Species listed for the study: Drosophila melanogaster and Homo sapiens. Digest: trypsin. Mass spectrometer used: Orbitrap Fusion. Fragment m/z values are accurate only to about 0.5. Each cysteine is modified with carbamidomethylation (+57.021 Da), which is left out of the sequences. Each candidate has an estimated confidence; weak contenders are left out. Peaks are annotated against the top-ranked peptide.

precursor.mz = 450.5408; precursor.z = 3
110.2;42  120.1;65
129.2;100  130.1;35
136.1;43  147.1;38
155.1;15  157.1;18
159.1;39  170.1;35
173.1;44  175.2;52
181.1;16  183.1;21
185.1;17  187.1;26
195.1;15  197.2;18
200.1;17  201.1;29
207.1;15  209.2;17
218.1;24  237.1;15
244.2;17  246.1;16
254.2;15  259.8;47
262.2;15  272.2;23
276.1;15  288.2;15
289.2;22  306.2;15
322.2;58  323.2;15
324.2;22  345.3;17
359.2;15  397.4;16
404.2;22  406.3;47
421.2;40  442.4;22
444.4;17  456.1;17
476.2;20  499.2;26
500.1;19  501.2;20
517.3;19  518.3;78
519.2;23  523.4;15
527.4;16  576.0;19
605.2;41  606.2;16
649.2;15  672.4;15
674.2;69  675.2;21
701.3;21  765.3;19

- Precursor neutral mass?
  First m/z − 1.00728, then × 3: 1348.601 Da.

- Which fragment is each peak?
  y(1) (175.2), y(2) (322.2), y(3) (421.2), y(4) (518.3), y(4)^2+ (259.8), y(5) (605.2), y(6) (765.3), y(1)-18 (157.1), y(3)-17 (404.2), Imm-H (110.2), Imm-F (120.1), y(4) 13C (519.2), y(5) 13C (606.2)

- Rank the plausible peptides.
  NM[+15.9949]SVHCSPVFR, probability 99%

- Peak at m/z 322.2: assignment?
  The peak at m/z 322.2 is the ion y(2), which here means the last 2 residues (FR), charge 1+.